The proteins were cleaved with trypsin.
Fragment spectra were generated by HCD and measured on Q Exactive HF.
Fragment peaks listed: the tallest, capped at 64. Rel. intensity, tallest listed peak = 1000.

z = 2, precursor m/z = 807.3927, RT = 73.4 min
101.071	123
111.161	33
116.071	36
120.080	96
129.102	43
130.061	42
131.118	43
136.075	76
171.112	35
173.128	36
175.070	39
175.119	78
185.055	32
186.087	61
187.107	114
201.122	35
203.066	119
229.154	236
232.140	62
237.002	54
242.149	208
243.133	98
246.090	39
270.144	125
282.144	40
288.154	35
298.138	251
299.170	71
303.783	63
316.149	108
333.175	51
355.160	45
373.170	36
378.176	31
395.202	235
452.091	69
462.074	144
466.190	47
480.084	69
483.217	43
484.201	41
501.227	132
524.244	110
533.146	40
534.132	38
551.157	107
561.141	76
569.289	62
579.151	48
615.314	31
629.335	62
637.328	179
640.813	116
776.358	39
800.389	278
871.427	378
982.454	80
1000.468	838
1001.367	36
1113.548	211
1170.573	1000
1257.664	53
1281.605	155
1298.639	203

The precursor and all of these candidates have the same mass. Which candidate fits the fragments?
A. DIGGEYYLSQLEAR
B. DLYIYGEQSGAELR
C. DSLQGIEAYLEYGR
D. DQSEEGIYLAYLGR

The answer is C. Compare the matched b and y ions: 1 for A, 2 for B, 14 for C and 2 for D.

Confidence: high
Ion assignments:
1170.573  y10
1000.468  y8
871.427  y7
800.389  y6
298.138  b3-H2O
395.202  y3
1113.548  y9
242.149  int LQ
1298.639  y11
637.328  y5
1281.605  y11-NH3
501.227  b5
101.071  imm Q
203.066  b2
640.813  y11-H2O 2+
524.244  y4
316.149  b3
243.133  int IE
982.454  y8-H2O
175.119  y1
136.075  imm Y
299.170  int LQG
232.140  y2
186.087  int QG
483.217  b5-H2O
484.201  b5-NH3
175.070  a2
173.128  int SL-CO
201.122  int SL
171.112  int GI
288.154  a3
185.055  b2-H2O
378.176  y3-NH3